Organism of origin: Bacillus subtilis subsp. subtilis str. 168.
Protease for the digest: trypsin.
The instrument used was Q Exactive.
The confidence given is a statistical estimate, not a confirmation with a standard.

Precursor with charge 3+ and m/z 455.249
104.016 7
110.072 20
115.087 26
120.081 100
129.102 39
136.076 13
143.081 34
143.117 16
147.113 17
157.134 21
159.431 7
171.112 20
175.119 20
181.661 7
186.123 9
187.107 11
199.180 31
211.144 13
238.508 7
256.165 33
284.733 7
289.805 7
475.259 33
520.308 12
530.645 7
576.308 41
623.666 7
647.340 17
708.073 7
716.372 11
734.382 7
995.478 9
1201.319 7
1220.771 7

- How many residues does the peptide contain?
  14 residues in total.

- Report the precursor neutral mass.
  The value is 1362.725 Da, the product of (m/z − 1.00728) and 3.

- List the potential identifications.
  AALIGGFSATSNVR
Match probability: 99%
Close rivals: none

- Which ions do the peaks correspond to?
  - 115.087: a2
- 120.081: Imm-F
- 143.081: b2
- 143.117: IG-CO internal
- 171.112: IG internal
- 175.119: y1
- 256.165: b3
- 475.259: y4
- 576.308: y5
- 647.340: y6
- 716.372: y7-H2O
- 734.382: y7
- 995.478: y10

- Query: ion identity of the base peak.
  Assignment for m/z 120.081: Imm-F, i.e. the immonium ion of phenylalanine.